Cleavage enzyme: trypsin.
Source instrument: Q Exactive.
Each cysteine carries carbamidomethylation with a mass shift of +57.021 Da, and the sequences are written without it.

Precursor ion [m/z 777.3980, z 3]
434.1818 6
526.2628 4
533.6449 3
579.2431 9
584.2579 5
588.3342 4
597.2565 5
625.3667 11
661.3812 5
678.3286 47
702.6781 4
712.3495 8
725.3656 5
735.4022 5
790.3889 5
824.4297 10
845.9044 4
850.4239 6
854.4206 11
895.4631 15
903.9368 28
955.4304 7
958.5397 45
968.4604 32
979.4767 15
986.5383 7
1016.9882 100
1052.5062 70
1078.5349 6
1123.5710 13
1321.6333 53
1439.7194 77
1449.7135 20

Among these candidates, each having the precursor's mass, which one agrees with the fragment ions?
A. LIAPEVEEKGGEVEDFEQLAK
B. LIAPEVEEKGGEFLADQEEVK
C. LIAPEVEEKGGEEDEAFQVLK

The answer is A, LIAPEVEEKGGEVEDFEQLAK.

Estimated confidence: 0.99
Ion assignments: 584.2579 [int. PEVEE], 588.3342 [y_5], 678.3286 [y_18(3+)], 712.3495 [int. PEVEEK], 725.3656 [y_13(2+)], 735.4022 [y_6], 845.9044 [y_15-NH3(2+)], 850.4239 [y_7], 854.4206 [y_15(2+)], 903.9368 [y_16(2+)], 968.4604 [y_17(2+)], 979.4767 [y_8], 1016.9882 [y_18(2+)], 1052.5062 [y_19(2+)], 1078.5349 [y_9], 1321.6333 [y_12], 1449.7135 [y_13]